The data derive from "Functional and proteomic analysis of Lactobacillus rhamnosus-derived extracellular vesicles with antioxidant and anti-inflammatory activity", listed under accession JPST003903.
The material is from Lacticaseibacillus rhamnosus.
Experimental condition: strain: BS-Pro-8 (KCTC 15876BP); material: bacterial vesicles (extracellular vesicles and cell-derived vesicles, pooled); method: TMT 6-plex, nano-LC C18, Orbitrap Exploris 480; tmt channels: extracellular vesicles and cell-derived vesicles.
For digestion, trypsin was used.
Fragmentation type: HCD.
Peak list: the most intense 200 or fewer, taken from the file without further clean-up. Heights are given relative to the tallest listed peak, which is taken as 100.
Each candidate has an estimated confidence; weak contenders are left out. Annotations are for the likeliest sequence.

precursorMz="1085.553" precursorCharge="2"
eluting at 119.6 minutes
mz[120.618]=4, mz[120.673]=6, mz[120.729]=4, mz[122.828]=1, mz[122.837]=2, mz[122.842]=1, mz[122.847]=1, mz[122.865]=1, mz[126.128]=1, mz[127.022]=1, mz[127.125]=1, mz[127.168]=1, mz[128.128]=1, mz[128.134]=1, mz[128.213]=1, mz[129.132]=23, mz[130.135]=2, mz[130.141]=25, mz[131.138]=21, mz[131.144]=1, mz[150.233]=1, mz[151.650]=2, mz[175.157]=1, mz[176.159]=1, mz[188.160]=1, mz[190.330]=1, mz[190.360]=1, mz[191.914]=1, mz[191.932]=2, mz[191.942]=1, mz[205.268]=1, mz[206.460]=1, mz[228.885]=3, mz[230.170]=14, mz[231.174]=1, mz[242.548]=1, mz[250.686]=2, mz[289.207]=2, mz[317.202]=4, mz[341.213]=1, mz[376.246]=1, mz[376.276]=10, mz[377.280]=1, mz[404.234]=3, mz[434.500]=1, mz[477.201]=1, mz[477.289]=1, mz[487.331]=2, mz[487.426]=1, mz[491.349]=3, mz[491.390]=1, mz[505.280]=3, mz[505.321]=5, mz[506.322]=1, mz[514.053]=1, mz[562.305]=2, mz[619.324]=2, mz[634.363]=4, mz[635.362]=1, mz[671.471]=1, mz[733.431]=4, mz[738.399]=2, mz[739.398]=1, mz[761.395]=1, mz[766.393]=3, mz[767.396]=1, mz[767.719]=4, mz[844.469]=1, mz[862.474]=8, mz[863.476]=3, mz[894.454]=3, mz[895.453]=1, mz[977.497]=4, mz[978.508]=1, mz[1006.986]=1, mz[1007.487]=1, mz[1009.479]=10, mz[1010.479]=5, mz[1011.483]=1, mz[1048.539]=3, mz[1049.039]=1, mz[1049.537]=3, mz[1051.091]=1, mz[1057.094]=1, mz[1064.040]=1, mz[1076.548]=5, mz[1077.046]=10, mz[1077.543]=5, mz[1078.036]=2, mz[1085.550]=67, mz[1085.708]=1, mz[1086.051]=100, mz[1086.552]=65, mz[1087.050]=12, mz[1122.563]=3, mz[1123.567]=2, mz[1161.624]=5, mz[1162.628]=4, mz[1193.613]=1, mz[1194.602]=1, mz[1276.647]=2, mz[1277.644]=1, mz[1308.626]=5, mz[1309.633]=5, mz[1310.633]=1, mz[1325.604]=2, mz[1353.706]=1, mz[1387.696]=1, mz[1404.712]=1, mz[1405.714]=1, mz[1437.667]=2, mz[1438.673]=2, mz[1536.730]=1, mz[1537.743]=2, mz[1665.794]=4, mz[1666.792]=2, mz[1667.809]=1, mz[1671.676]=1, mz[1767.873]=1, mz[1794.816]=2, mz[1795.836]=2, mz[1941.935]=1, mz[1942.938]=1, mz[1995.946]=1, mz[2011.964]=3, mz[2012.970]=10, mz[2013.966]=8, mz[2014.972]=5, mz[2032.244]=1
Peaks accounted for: 376.276: y1 +K(tmt); 505.321: y2 +E; 634.363: y3 +E; 733.431: y4 +V; 862.474: y5 +E; 977.497: y6 +D; 1048.539: y7 +A; 1161.624: y8 +L; 1276.647: y9 +D; 1404.712: y10 +Q; 317.202: b1 +(tmt)-S; 404.234: b2 +S; 505.280: b3 +T; 562.305: b4 +G; 619.324: b5 +G; 766.393: b6 +F; 894.454: b7 +Q; 1009.479: b8 +D; 1122.563: b9 +L; 1193.613: b10 +A; 1308.626: b11 +D; 1437.667: b12 +E; 1536.730: b13 +V; 1665.794: b14 +E; 1794.816: b15 +E; 844.469: y5-18; 1387.696: y10-17; 289.207: a1; 376.246: a2; 477.289: a3; 738.399: a6; 1076.548: p-18^2; 1077.046: p-17^2; 1085.550: p^2; 230.170: tag ion; 126.128: reporter ion; 127.125: reporter ion; 128.128: reporter ion; 128.134: reporter ion; 129.132: reporter ion; 130.135: reporter ion; 130.141: reporter ion; 131.138: reporter ion; 131.144: reporter ion; 231.174: tag ion 13C; 377.280: y1 13C; 506.322: y2 13C; 635.362: y3 13C; 739.398: a6 13C; 767.396: b6 13C; 863.476: y5 13C; 895.453: b7 13C; 978.508: y6 13C; 1010.479: b8 13C; 1011.483: b8 13C2; 1049.537: y7 13C; 1077.543: p-17^2 13C; 1078.036: p-17^2 13C2; 1086.051: p^2 13C; 1086.552: p^2 13C2; 1087.050: p^2 13C3; 1123.567: b9 13C; 1162.628: y8 13C; 1277.644: y9 13C; 1309.633: b11 13C; 1310.633: b11 13C2; 1405.714: y10 13C; 1438.673: b12 13C; 1537.743: b13 13C; 1666.792: b14 13C; 1667.809: b14 13C2
Candidates, best first: {"(tmt)-SSTGGFQDLADEVEEK(tmt)": "confident"}
Mods: a TMT 6/10/11-plex tag on the N-terminus and a TMT 6/10/11-plex tag on K16
Elemental formula: C87[13C]8H150N20[15N]2O35
Theoretical neutral mass: 2169.0843 Da
Bonds covered: 15 of 15
Neutral mass: 2169.091 Da